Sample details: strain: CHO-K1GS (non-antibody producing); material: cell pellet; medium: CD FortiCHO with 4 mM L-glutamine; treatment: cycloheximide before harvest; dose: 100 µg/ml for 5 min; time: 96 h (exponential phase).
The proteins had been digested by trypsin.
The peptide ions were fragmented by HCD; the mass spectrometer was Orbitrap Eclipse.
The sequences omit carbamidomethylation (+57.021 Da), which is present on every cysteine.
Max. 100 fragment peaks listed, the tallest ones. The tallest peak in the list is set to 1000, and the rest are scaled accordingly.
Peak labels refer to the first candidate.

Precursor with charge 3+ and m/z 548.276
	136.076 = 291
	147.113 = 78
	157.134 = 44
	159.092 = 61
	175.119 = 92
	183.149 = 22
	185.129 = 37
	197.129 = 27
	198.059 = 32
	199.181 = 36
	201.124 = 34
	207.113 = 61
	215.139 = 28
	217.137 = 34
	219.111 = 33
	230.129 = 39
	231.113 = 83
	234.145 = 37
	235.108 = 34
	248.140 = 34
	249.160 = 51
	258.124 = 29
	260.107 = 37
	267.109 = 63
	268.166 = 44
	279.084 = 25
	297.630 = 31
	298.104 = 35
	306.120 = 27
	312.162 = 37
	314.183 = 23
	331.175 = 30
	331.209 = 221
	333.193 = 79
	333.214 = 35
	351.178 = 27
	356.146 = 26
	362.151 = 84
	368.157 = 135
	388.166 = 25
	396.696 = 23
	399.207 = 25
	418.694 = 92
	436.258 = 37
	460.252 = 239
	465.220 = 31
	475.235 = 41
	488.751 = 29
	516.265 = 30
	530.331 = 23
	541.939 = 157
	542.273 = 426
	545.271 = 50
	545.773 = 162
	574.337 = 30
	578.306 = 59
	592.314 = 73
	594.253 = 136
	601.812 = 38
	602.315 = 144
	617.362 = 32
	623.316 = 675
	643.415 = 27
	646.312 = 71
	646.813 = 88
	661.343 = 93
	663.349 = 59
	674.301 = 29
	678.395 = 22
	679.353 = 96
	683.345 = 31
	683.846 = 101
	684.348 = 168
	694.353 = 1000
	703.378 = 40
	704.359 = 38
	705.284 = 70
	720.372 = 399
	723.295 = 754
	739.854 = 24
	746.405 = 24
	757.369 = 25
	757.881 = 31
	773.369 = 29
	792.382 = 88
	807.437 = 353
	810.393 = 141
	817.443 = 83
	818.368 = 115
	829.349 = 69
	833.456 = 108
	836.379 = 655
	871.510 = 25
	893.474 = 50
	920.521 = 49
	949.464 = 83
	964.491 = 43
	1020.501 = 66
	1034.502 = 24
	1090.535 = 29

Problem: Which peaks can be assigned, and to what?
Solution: 175.119 -> y1 | 331.209 -> y3 | 460.252 -> y4 | 623.316 -> y5 | 312.162 -> y5(2+) | 694.353 -> y6 | 807.437 -> y7 | 920.521 -> y8 | 267.109 -> b2 | 368.157 -> b3 | 594.253 -> b5 | 297.630 -> b5(2+) | 723.295 -> b6 | 362.151 -> b6(2+) | 836.379 -> b7 | 418.694 -> b7(2+) | 949.464 -> b8 | 475.235 -> b8(2+) | 1020.501 -> b9 | 314.183 -> y3-17 | 705.284 -> b6-18 | 818.368 -> b7-18 | 542.273 -> precursor-18(3+) | 157.134 -> int LA-28 | 185.129 -> int LA | 207.113 -> int AY-28 | 235.108 -> int AY | 356.146 -> int PEE | 136.076 -> imm(Y)

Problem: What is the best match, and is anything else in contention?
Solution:
#1 HETPEELLAYEGVR	firm, 99%
Further peaks fit a co-eluting peptide: GGHVNLTMLGAMQVSK/3 at m/z 548.29, with 147.113 -> y1 | 234.145 -> y2 | 333.214 -> y3 | 351.178 -> b4 | 465.220 -> b5 | 578.306 -> b6 | 592.314 -> y5 | 663.349 -> y6 | 679.353 -> b7 | 720.372 -> y7 | 810.393 -> b8 | 833.456 -> y8 | 964.491 -> y9